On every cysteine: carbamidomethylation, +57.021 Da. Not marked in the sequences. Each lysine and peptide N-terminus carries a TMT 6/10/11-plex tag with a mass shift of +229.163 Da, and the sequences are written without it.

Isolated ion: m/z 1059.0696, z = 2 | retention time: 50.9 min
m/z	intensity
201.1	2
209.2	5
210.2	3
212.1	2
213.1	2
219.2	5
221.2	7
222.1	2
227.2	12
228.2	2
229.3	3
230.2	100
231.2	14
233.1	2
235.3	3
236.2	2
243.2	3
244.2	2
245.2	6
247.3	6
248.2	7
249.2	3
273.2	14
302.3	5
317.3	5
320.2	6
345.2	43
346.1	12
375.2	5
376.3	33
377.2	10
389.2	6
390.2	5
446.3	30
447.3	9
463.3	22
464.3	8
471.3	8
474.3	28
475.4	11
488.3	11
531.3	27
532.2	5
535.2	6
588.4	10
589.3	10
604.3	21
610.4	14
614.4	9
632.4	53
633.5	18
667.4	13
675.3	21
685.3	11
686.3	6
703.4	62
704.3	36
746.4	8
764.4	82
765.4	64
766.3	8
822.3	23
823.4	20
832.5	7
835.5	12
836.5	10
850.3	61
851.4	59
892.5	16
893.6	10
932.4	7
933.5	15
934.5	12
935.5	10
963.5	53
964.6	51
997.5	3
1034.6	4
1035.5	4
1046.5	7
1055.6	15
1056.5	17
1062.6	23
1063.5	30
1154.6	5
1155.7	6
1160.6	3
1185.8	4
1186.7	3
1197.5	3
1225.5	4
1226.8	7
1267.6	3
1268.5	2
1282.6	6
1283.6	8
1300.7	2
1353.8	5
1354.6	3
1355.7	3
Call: DEGTAFLVYGAPGFSK - 0.99
Modifications: only the fixed ones | Molecular formula: C93[13C]8H151N19[15N]2O28 | Calculated mass: 2116.1247 Da | Intensity explained: 53% | Organism: Mus musculus | Stretches of unproven order: none
Assignments:
mz,ion
376.3,y1
463.3,y2
610.4,y3
667.4,y4
764.4,y5
835.5,y6
892.5,y7
1055.6,y8
1154.6,y9
345.2,b1
474.3,b2
531.3,b3
632.4,b4
703.4,b5
850.3,b6
963.5,b7
1062.6,b8
1282.6,b10
1353.8,b11
614.4,b4-H2O
685.3,b5-H2O
832.5,b6-H2O
317.3,a1
604.3,a4
675.3,a5
1034.6,a8
446.3,a2 or y2-NH3
377.2,y1+i
464.3,y2+i
475.4,b2+i
532.2,b3+i
633.5,b4+i
704.3,b5+i
893.6,y7+i
1354.6,b11+i

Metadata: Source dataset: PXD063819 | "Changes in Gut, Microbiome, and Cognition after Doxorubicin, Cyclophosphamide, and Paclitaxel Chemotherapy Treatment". The sample was obtained from Mus musculus. Cleavage enzyme: trypsin. Instrument | Orbitrap Eclipse. Low-resolution MS/MS; allow 0.5 m/z on fragment masses.